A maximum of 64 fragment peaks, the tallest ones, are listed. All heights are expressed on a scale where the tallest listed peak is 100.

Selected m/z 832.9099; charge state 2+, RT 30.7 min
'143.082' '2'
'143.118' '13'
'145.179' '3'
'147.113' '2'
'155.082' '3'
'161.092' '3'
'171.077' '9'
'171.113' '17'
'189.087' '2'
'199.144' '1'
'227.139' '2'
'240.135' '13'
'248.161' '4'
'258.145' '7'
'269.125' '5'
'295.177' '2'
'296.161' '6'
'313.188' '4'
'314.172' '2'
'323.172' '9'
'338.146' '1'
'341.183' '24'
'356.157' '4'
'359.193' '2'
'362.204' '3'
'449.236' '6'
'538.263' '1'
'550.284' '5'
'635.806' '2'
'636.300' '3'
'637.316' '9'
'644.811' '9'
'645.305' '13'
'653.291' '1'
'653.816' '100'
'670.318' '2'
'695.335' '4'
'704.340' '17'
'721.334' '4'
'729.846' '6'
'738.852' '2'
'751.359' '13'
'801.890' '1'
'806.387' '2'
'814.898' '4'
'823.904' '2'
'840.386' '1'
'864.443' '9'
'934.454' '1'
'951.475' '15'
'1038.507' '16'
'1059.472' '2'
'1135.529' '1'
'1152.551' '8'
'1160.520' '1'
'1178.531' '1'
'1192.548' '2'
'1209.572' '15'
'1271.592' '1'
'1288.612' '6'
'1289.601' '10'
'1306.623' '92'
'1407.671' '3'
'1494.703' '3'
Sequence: GLSTPGNSSLNSTSNTK 99%
Mods: none
Elemental formula: C66H113N21O29
Theoretical neutral mass: 1663.8013 Da
Matched intensity: 88%
Cleavages seen: 15 of 16
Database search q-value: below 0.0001
Protein match: Zinc finger RNA-binding protein (Zfr, A0A9J7JD48)
Residues: 476-492
Species: Cricetulus griseus
Fragment annotation: {"143.118": "a2", "147.113": "y1", "155.082": "int(PG)", "161.092": "int(ST-28)", "171.077": "int(ST-18)", "171.113": "b2", "189.087": "int(ST)", "240.135": "b3-18", "248.161": "y2", "258.145": "b3", "269.125": "int(PGN)", "341.183": "b4-18", "356.157": "int(PGNS)", "359.193": "b4", "362.204": "y3", "449.236": "y4", "550.284": "y5", "637.316": "y6", "644.811": "y13-18^2+", "645.305": "y13-17^2+", "653.816": "y13^2+", "695.335": "y14-18^2+", "704.340": "y14^2+", "738.852": "y15-18^2+", "751.359": "y7", "823.904": "p-18^2+", "864.443": "y8", "934.454": "y9-17", "951.475": "y9", "1038.507": "y10", "1135.529": "y11-17", "1152.551": "y11", "1192.548": "y12-17", "1209.572": "y12", "1288.612": "y13-18", "1289.601": "y13-17", "1306.623": "y13", "1407.671": "y14", "1494.703": "y15"}

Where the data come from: Sample from Cricetulus griseus. Sample details: strain: CHO-K1GS (non-antibody producing); material: cell pellet; medium: CD FortiCHO with 4 mM L-glutamine; treatment: cycloheximide before harvest; dose: 100 µg/ml for 5 min; time: 96 h (exponential phase). The digestion used trypsin. Instrument: Orbitrap Eclipse; fragmentation: HCD.